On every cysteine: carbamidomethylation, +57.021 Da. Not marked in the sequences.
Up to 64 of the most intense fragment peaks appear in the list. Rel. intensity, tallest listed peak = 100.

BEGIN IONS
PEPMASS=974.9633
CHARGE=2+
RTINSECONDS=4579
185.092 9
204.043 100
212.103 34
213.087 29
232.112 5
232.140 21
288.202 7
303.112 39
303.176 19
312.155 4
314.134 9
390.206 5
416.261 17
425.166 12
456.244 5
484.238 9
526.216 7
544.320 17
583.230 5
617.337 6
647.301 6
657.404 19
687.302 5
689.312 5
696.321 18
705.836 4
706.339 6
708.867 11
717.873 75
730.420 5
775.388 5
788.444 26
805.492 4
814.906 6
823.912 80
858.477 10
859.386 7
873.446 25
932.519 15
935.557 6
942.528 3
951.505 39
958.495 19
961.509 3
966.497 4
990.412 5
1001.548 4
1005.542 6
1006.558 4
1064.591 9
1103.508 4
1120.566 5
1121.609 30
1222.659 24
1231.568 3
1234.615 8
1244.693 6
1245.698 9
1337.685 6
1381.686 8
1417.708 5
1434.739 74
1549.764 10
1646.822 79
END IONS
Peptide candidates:
1. [Carbamyl]-CVPDPDTGLYMLQLAGR, 99%
Calculated mass: 1947.9183 Da; Precursor error: -3.2 ppm; Bond coverage: 15 of 16; Neutral mass: 1947.912 Da; Residues whose order the peaks leave open: G16-R17
What each peak is:
b1	204.043
y15²⁺	823.912
y15	1646.822
y13²⁺	717.873
y13	1434.739
y8	951.505
b2	303.112
y10	1121.609
internal-PD	213.087
y7	788.444
y16²⁺	873.446
y11	1222.659
y2	232.140
y6	657.404
y3	303.176
y4	416.261
y5	544.320
internal-PDPD	425.166
y13-H2O²⁺	708.867
y14	1549.764
y9	1064.591
internal-PDT	314.134
internal-PD-CO	185.092
internal-PDTGL	484.238
internal-PDPDT	526.216
y15-H2O²⁺	814.906
y12	1337.685
internal-PDTGLY	647.301
y14²⁺	775.388
y13-NH3	1417.708
internal-VPD	312.155

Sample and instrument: Organism of origin: Homo sapiens. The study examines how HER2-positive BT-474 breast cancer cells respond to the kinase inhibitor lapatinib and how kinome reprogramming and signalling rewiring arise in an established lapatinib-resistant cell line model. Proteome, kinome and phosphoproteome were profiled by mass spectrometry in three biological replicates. Conditions of this sample: strain: BT-474; material: cultured breast cancer cells; extract: full proteome, hydrophilic strong anion exchange fractionation; fraction: 12. The protease here was trypsin. Fragmentation was carried out by HCD.